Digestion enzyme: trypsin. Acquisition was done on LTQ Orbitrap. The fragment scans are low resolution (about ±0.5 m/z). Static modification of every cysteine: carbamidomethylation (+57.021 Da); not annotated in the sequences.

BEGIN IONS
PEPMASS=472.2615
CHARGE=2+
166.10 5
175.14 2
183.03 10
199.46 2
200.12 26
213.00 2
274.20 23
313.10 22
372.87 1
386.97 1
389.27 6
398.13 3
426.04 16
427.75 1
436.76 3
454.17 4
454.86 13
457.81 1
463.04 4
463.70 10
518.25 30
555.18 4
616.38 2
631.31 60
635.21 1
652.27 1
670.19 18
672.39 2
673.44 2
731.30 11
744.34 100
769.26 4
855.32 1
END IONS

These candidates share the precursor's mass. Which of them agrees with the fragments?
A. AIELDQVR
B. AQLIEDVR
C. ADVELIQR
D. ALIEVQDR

It is B, AQLIEDVR.

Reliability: confident, 99%
Assigned peaks: 175.14 [y1] | 183.03 [b2-NH3] | 200.12 [b2] | 274.20 [y2] | 313.10 [b3] | 389.27 [y3] | 398.13 [a4] | 426.04 [b4] | 436.76 [y7 2+] | 518.25 [y4] | 555.18 [b5] | 631.31 [y5] | 670.19 [b6] | 744.34 [y6] | 769.26 [b7]